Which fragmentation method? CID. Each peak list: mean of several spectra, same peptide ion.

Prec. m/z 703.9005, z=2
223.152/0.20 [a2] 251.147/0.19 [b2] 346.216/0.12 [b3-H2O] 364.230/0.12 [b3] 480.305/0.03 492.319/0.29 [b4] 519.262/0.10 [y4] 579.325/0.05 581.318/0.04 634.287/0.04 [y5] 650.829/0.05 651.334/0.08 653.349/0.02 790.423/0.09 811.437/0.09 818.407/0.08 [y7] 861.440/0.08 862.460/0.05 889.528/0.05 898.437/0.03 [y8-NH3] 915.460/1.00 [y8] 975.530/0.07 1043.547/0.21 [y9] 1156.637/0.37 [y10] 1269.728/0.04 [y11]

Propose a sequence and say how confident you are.
HILKPIADAC(cam)IR
ID confidence: almost certain

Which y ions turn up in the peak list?
y4, y5, y7, y8, y9, y10 and y11.

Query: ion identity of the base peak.
m/z: 915.460 | Ion: y8 | Description: the last 8 residues (PIADACIR), charge 1+

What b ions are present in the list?
b2, b3 and b4.

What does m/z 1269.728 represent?
m/z 1269.728 represents y11, namely the last 11 residues (ILKPIADACIR), charge 1+.